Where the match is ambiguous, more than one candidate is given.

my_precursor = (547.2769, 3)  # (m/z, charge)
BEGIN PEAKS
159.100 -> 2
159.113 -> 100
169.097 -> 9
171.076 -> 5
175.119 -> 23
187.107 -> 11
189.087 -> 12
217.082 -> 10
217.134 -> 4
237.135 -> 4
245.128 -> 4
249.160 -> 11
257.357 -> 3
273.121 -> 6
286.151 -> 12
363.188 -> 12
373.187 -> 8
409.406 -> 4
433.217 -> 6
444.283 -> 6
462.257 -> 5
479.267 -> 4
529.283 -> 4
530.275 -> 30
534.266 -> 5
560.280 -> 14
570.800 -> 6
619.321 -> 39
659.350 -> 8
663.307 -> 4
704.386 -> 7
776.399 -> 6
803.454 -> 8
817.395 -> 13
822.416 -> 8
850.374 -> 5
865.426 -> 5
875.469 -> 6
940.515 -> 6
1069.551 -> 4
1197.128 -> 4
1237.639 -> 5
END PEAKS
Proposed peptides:
1. SVSEPAEHVEIVSEK | 0.99
Mods: none; Theoretical neutral mass: 1638.8101 Da; Mass error: -0.7 ppm; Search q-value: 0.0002; Precursor neutral mass: 1638.809 Da
Fragment matches:
BEGIN PEAKS
159.100 -> 2 ?
159.113 -> 100 a2
169.097 -> 9 b2-H2O
171.076 -> 5 ?
175.119 -> 23 ?
187.107 -> 11 b2
189.087 -> 12 int(SE-CO)
217.082 -> 10 int(SE)
217.134 -> 4 ?
237.135 -> 4 int(HV)
245.128 -> 4 ?
249.160 -> 11 ?
257.357 -> 3 ?
273.121 -> 6 ?
286.151 -> 12 ?
363.188 -> 12 y3
373.187 -> 8 ?
409.406 -> 4 ?
433.217 -> 6 ?
444.283 -> 6 ?
462.257 -> 5 y4
479.267 -> 4 ?
529.283 -> 4 ?
530.275 -> 30 ?
534.266 -> 5 int(PAEHV)
560.280 -> 14 ?
570.800 -> 6 y10++
619.321 -> 39 y11++
659.350 -> 8 ?
663.307 -> 4 int(PAEHVE)
704.386 -> 7 y6
776.399 -> 6 ?
803.454 -> 8 y7
817.395 -> 13 ?
822.416 -> 8 ?
850.374 -> 5 ?
865.426 -> 5 ?
875.469 -> 6 ?
940.515 -> 6 y8
1069.551 -> 4 y9
1197.128 -> 4 ?
1237.639 -> 5 y11
END PEAKS

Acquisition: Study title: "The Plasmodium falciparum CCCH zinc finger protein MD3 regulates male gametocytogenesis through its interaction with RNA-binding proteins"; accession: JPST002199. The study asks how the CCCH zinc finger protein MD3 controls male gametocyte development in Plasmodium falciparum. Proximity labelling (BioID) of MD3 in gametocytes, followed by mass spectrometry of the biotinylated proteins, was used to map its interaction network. Sample details: organism: Plasmodium falciparum. The proteins were cleaved with trypsin. Fragmentation used: HCD.